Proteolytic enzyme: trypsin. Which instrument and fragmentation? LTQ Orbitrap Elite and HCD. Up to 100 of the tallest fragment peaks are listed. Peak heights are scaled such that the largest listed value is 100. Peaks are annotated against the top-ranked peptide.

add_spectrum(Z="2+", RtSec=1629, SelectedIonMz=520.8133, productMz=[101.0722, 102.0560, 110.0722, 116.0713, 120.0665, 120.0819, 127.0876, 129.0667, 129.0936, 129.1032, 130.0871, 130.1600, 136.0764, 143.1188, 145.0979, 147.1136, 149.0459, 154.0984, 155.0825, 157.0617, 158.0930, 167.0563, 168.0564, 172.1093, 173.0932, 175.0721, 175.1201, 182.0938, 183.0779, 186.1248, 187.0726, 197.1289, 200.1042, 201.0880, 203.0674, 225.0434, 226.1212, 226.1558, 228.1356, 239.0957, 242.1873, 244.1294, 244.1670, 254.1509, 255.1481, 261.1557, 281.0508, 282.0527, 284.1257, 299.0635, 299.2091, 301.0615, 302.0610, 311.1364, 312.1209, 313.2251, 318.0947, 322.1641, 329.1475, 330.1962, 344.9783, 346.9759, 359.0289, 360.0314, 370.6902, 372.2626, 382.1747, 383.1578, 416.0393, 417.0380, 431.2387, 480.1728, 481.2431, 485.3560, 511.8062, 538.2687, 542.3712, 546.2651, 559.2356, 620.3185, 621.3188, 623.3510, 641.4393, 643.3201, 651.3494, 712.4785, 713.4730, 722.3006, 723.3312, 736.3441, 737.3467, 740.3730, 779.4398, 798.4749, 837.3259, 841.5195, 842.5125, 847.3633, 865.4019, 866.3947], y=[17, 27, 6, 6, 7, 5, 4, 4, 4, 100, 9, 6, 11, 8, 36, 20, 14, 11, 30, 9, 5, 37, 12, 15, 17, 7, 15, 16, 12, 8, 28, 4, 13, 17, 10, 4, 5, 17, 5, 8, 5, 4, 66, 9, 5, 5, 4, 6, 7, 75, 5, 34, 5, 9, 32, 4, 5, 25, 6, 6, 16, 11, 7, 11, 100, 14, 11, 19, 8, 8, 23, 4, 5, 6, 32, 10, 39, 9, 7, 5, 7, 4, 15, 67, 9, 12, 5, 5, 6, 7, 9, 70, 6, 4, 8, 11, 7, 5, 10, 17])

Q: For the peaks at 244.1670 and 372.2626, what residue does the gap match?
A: Peak-to-peak difference 128.0956; matches lysine (K), residue mass 128.0950.

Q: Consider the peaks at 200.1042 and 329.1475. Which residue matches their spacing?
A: The difference is 129.0433, which corresponds to glutamate (E), residue mass 129.0426.

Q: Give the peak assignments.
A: y1-H2O at 129.1032 | y2 at 244.1670 | y5 at 542.3712 | b3-NH3 at 312.1209 | precursor-H2O^2+ at 511.8062 | imm E at 102.0560 | y1 at 147.1136 | b4-NH3 at 383.1578 | a1 at 101.0722 | y2-H2O at 226.1558 | b2-H2O at 182.0938 | a2 at 172.1093 | y6 at 641.4393 | y3 at 372.2626 | b2 at 200.1042 | b2-NH3 at 183.0779 | y7 at 712.4785 | b4-H2O at 382.1747 | y8 at 841.5195 | b6-H2O at 538.2687 | b3-H2O at 311.1364 | y1-NH3 at 130.0871 | b7-H2O at 651.3494 | b3 at 329.1475 | b8-H2O at 779.4398 | AVG internal at 228.1356 | b5-H2O at 481.2431 | GLK internal at 299.2091

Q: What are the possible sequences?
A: QAEAVGLKPK
P(correct): 0.99

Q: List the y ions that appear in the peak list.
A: y1, y2, y3, y5, y6, y7 and y8.